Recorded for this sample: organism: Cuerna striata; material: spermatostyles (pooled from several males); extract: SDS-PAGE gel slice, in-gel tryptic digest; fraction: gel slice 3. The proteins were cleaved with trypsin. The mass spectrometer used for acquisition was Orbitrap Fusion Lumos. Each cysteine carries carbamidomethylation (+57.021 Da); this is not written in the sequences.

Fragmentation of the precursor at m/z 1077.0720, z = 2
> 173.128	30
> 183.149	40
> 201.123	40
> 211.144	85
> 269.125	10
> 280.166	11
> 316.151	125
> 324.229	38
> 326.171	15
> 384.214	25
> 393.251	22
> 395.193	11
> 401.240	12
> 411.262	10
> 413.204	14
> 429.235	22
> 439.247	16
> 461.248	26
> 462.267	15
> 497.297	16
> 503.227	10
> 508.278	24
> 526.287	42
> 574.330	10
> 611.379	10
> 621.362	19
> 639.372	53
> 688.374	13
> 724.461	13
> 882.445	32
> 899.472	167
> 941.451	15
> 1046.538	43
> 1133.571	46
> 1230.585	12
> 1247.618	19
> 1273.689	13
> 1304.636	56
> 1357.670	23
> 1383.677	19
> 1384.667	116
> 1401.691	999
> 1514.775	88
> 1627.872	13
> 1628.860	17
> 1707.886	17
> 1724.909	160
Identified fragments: 461.25 (y4); 574.33 (y5 +I); 688.37 (y6 +N); 899.47 (y8 +PN); 1046.54 (y9 +F); 1133.57 (y10 +S); 1247.62 (y11 +N); 1304.64 (y12 +G); 1401.69 (y13 +P); 1514.78 (y14 +L); 1627.87 (y15 +L); 1724.91 (y16 +P); 201.12 (b2 +SI); 316.15 (b3 +D); 429.24 (b4 +L); 526.29 (b5 +P); 639.37 (b6 +L); 882.45 (y8-NH3); 1230.59 (y11-NH3); 1383.68 (y13-H2O); 1384.67 (y13-NH3); 1707.89 (y16-NH3); 508.28 (b5-H2O); 621.36 (b6-H2O); 173.13 (a2); 401.24 (a4); 611.38 (a6); 183.15 (int(LP-CO)); 211.14 (int(LP)); 269.13 (int(PGN)); 324.23 (int(LPL)); 326.17 (int(DLP)); 503.23 (int(PGNSF))
Top candidate: SIDLPLLPGNSFPNNIGQTR
Reliability: 0.99
Elemental formula: C95H153N27O30
Mass error: +0.8 ppm
Backbone bonds with an ion: 14 of 19
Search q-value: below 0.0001
Measured neutral mass: 2152.129 Da
Order not shown by the fragments: S1-I2, P13-N14, G17-R20